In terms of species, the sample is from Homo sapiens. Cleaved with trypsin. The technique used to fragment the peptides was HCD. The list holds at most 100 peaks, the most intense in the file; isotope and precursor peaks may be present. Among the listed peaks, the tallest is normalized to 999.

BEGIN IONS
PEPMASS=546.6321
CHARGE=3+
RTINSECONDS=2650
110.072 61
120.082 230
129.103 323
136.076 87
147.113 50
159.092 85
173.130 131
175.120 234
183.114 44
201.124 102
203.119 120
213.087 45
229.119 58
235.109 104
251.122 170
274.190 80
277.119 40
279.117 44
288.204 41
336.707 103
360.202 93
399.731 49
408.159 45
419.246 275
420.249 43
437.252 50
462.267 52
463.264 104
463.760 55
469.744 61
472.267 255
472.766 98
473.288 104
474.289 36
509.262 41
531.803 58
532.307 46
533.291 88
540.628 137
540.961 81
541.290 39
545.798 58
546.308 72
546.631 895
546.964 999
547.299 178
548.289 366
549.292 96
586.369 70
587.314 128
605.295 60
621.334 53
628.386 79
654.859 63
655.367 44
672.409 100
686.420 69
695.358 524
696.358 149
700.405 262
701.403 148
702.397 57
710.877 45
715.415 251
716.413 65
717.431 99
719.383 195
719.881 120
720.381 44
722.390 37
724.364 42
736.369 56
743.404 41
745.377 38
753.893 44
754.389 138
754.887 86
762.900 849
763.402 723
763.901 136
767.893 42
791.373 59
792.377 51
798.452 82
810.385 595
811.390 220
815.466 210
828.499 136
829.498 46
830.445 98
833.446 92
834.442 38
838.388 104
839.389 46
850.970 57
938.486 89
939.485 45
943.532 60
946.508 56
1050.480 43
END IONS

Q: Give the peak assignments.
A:
imm. F 120.082
a_2 173.130
y_1 175.120
b_2-H2O 183.114
b_2 201.124
int FE 277.119
y_2 288.204
int FEM 408.159
y_3 419.246
y_3 isotope 420.249
b_8-H2O++ 463.264
y_7++ 469.744
b_8++ 472.267
b_8++ isotope 472.766
p-H2O+++ 540.628
p-H2O+++ isotope 540.961
p+++ 546.631
p+++ isotope 546.964
p+++ 2nd isotope 547.299
y_4 548.289
y_4 isotope 549.292
b_5 587.314
y_10++ 654.859
a_6 672.409
y_5 695.358
y_5 isotope 696.358
b_6 700.405
b_6 isotope 701.403
y_11-NH3++ 710.877
y_11++ 719.383
y_11++ isotope 719.881
y_11++ 2nd isotope 720.381
y_12-H2O++ 753.893
y_12-NH3++ 754.389
y_12-NH3++ isotope 754.887
y_12++ 762.900
y_12++ isotope 763.402
y_12++ 2nd isotope 763.901
y_6 810.385
y_6 isotope 811.390
b_7 828.499
b_7 isotope 829.498
y_7 938.486
y_7 isotope 939.485
b_8 943.532

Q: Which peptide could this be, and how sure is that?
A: LSERTLKDFEMIR (almost certain)

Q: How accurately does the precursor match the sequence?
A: Calc. m/z 546.6275, error +8.4 ppm.